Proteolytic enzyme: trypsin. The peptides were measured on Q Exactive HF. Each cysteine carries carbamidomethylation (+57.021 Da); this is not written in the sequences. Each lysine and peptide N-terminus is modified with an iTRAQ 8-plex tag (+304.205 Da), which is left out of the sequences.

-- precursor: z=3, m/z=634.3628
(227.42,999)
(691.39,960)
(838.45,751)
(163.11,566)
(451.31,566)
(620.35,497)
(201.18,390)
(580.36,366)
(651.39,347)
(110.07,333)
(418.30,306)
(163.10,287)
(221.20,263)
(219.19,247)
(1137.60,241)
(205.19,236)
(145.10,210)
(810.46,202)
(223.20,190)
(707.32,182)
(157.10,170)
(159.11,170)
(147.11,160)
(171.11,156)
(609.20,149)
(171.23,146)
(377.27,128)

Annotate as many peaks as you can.
y1 +K = 451.31 | y2 +E = 580.36 | y3 +A = 651.39 | b1 +L = 418.30 | b3 +SD = 620.35 | b4 +A = 691.39 | b5 +F = 838.45 | b8 +LGE = 1137.60 | a5 = 810.46 | LG internal = 171.11

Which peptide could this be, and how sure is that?
LSDAFLGELAEK
ID confidence: 0.99

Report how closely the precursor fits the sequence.
The error is -5.3 ppm, given a calculated m/z of 634.3662.

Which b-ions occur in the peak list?
b1, b3, b4, b5 and b8.

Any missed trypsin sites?
No site was missed.